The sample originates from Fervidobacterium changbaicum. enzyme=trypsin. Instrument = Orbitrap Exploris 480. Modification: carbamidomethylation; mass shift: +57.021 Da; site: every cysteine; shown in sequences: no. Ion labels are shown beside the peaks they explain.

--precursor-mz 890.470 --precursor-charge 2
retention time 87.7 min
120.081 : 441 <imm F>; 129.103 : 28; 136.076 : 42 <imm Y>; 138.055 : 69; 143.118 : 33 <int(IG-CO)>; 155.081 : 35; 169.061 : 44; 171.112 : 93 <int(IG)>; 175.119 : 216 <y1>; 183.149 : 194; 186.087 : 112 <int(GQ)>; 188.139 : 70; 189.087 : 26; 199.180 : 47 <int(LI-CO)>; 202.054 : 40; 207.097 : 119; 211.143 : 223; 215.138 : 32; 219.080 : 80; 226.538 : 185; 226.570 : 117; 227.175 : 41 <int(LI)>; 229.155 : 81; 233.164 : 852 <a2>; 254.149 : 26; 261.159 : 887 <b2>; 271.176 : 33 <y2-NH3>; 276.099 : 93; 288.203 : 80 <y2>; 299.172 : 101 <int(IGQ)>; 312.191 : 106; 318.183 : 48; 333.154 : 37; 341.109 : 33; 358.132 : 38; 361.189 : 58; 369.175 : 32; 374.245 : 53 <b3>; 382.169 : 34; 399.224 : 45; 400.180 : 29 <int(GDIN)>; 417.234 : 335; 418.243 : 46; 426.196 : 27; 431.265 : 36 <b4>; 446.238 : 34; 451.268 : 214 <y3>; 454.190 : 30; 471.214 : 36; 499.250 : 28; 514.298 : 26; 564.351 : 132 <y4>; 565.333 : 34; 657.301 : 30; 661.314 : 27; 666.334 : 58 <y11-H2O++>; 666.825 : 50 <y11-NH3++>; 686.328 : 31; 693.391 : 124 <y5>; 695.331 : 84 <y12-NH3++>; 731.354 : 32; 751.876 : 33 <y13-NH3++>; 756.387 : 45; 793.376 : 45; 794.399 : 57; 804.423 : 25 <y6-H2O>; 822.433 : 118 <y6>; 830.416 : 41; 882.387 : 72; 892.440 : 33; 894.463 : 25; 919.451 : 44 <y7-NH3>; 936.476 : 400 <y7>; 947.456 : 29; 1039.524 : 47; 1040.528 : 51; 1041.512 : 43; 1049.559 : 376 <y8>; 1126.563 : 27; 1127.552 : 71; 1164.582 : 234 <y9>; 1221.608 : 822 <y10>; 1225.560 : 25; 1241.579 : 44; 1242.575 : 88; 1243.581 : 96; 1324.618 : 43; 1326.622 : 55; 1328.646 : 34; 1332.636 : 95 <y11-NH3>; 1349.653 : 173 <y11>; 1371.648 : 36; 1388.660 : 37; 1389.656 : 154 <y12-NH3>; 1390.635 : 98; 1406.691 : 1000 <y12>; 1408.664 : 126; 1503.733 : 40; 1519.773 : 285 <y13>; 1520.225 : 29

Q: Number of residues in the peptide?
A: 15 amino acid residues.

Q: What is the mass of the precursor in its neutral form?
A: Take the m/z, subtract 1.00728, multiply what remains by 2, and you get 1778.925 Da.

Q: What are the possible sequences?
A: FLIGQGDINEEIYLR
Match probability: 99%
Runners-up: -

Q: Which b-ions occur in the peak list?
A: b2, b3 and b4.

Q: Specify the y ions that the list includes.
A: y1, y2, y3, y4, y5, y6, y7, y8, y9, y10, y11, y12 and y13.